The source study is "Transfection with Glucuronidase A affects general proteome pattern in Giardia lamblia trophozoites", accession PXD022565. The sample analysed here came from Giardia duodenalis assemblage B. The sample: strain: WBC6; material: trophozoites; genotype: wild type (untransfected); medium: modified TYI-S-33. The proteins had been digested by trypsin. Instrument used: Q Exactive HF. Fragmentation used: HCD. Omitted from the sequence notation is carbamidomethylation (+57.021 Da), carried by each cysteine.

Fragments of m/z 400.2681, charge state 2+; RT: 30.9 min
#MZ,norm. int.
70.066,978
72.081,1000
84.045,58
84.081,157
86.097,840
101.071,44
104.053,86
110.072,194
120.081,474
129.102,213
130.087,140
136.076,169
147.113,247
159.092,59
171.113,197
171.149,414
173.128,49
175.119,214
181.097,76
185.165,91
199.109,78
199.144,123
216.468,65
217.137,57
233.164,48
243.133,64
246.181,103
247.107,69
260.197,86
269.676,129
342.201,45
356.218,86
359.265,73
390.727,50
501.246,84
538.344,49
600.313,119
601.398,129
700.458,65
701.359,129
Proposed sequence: VVELLVK
Estimated confidence: 95%
Modifications: none; Error: +0.2 ppm; Share of listed intensity explained: 49%; Bond coverage: 5 of 6
Matched peaks: 147.113 y1, 246.181 y2, 359.265 y3, 700.458 y6, 199.144 b2, 129.102 y1-18, 130.087 y1-17, 171.149 a2, 243.133 int. EL, 342.201 int. VEL, 356.218 int. ELL, 72.081 V immonium, 84.045 E-18 immonium, 84.081 K-17 immonium, 86.097 L/I immonium